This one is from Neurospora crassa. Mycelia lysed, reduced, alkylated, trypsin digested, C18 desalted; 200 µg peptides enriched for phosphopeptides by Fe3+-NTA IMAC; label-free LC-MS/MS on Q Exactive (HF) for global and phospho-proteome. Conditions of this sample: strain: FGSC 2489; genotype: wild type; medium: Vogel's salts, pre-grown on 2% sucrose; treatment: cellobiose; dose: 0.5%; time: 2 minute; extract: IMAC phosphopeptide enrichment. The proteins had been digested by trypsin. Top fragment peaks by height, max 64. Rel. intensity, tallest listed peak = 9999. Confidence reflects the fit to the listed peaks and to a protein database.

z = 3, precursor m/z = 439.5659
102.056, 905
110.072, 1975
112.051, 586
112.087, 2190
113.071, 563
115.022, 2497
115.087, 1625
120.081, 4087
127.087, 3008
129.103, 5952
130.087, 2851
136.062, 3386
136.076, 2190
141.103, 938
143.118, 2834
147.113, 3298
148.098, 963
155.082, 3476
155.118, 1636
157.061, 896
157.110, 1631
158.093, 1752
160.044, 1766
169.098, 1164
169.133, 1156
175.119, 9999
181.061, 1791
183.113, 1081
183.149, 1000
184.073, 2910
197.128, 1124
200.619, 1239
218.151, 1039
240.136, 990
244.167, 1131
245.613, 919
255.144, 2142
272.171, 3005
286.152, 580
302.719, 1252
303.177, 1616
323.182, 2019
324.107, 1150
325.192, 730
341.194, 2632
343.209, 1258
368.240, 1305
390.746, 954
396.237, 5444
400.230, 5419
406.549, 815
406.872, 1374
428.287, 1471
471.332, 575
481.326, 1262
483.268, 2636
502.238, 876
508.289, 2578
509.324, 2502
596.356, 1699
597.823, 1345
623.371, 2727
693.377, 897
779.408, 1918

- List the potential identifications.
  RPAALNLT(+79.97)PQR
Assignment confidence: 0.99

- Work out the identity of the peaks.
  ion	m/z
y1	175.119
b4	396.237
y3	400.230
b6	623.371
y4-H3PO4	483.268
b5	509.324
Imm-R-NH3	112.087
y1-NH3	158.093
y5-H3PO4	596.356
y1-H2O	157.110
y2	303.177
a4	368.240
a5	481.326
y3++	200.619
internal-PAA	240.136
b3	325.192
y2-NH3	286.152

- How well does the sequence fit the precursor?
  From the calculated m/z, 439.5660, an error of -0.2 ppm follows.

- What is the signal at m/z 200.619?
  m/z 200.619 = y3++; the last 3 residues (PQR), charge 2+.